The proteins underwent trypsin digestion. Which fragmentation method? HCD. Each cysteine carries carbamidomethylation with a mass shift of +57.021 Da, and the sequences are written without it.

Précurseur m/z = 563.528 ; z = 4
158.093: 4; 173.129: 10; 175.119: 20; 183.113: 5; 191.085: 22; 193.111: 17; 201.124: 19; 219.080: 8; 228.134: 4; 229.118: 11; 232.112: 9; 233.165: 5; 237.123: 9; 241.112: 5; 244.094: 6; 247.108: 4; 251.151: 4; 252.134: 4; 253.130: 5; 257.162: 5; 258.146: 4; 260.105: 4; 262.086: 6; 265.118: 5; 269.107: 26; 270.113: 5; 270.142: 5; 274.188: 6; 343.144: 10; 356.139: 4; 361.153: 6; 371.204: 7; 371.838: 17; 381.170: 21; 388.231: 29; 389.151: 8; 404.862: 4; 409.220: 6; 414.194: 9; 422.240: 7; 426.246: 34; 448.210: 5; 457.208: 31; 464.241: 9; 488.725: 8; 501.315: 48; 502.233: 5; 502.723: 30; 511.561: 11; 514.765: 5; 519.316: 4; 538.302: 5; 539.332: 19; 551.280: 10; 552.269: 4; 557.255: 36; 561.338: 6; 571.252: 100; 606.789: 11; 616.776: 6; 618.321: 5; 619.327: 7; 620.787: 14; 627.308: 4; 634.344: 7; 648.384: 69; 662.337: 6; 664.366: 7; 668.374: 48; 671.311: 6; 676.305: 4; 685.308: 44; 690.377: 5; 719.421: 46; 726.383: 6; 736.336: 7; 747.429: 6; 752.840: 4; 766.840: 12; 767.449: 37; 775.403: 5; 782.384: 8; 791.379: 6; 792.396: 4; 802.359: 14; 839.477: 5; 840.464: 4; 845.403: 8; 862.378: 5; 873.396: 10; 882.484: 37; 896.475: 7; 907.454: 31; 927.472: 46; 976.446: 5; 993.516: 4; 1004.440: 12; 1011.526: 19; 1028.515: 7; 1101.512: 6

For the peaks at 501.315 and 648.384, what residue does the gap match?
Delta = 147.069; match: phenylalanine (F) (residue mass 147.068).

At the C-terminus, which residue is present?
Arginine, R.

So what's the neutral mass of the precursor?
With 1.00728 as the proton mass, (m/z − 1.00728) × 4 = 2250.083 Da.

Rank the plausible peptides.
HMSHERPEHVEYAFLNVR [99%]

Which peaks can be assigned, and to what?
y1-NH3 = 158.093, y1 = 175.119, MS-CO internal = 191.085, VE-CO internal = 201.124, MS internal = 219.080, LN internal = 228.134, VE internal = 229.118, a2 = 241.112, y2-NH3 = 257.162, b2 = 269.107, y2 = 274.188, b3 = 356.139, y3-NH3 = 371.204, b9^3+ = 381.170, y3 = 388.231, b10^3+ = 414.194, b11^3+ = 457.208, y4 = 501.315, b8^2+ = 502.723, b12^3+ = 511.561, b9^2+ = 571.252, b10^2+ = 620.787, y5 = 648.384, b11-H2O^2+ = 676.305, b11^2+ = 685.308, y6 = 719.421, b12^2+ = 766.840, b13^2+ = 802.359, y7 = 882.484, a8 = 976.446, y8-H2O = 993.516, b8 = 1004.440, y8 = 1011.526

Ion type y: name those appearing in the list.
y1, y2, y3, y4, y5, y6, y7 and y8.

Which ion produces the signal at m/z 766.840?
Peak m/z 766.840 -> b12^2+: the first 12 residues (HMSHERPEHVEY), charge 2+.

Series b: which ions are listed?
b2, b3, b8, b9, b10, b11, b12 and b13.